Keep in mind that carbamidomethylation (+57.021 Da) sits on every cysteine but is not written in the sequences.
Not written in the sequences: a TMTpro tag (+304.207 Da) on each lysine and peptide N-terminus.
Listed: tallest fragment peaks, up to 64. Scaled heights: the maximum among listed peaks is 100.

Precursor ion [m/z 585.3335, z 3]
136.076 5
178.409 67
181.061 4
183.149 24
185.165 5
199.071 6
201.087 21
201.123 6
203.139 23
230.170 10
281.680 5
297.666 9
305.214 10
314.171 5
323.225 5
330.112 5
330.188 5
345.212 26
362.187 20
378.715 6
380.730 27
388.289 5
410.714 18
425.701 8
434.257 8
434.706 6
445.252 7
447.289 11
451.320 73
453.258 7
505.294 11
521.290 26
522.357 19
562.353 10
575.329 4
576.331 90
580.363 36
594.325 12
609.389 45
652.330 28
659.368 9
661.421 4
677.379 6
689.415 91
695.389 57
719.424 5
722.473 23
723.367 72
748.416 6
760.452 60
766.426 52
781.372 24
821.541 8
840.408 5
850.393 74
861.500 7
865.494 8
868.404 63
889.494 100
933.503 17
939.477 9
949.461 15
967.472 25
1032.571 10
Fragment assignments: int(AE) = 201.087, y2-H2O++ = 281.680, whole tag = 305.214, int(LAE) = 314.171, b1 = 434.257, y1 = 451.320, b2 = 505.294, y2-H2O = 562.353, b3 = 576.331, y2 = 580.363, a4 = 661.421, y3-H2O = 677.379, b4 = 689.415, y3 = 695.389, y4-H2O = 748.416, b5 = 760.452, y4 = 766.426, a6 = 861.500, y5 = 865.494, b6 = 889.494
Likeliest peptide: EAALAEVADEK
Est. probability: 99%
Modified residues: only the fixed ones
Precursor error: +1.8 ppm
Intensity explained: 45%
Bond coverage: 10 of 10
Protein match: Condensin complex subunit 2 (NCAPH, Q15003)
Residues: 675-685
Observed mass: 1752.979 Da
Order not fixed by the main ion series: none

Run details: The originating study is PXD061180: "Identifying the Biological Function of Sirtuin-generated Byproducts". This sample is of Homo sapiens origin. Sample conditions: strain: HCT116; material: cell lysate; extract: soluble fraction after 48-58 °C heat gradient; multiplexed treatments: water control, O-acetyl-ADP-ribose, ADP-ribose, nicotinamide, NAD, AMP (1 mM each). The protease here was trypsin. Measured on Orbitrap Fusion Lumos (HCD).